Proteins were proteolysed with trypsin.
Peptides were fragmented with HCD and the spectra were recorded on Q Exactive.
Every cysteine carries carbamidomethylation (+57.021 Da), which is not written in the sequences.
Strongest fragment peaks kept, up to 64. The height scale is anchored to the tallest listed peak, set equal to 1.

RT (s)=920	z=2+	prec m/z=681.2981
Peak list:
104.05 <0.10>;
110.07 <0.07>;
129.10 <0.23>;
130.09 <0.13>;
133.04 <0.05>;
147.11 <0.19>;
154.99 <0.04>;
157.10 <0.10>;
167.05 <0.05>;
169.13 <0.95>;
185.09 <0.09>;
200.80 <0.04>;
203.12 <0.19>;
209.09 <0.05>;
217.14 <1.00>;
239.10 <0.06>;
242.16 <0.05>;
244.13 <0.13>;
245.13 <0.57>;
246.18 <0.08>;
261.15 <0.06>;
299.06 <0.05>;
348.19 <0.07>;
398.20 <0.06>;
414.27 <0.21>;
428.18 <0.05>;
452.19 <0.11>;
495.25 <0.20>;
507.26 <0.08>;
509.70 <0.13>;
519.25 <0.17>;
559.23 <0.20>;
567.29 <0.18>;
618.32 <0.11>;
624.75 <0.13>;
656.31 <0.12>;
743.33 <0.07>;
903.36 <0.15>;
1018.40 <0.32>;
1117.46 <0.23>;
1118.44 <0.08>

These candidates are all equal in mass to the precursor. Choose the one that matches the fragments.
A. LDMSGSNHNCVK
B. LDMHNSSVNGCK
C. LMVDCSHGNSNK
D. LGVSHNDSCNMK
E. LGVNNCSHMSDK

Candidate C. b and y ions matched to peaks: 3 for A, 2 for B, 13 for C, 2 for D and 2 for E.

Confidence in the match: 0.99
Peak labels:
* 147.11 = y1
* 261.15 = y2
* 348.19 = y3
* 519.25 = y5
* 656.31 = y6
* 903.36 = y8
* 452.19 = y8++
* 1018.40 = y9
* 509.70 = y9++
* 1117.46 = y10
* 559.23 = y10++
* 624.75 = y11++
* 245.13 = b2
* 129.10 = y1-H2O
* 130.09 = y1-NH3
* 244.13 = y2-NH3
* 217.14 = a2
* 104.05 = imm(M)
* 110.07 = imm(H)
* 133.04 = imm(C(cam))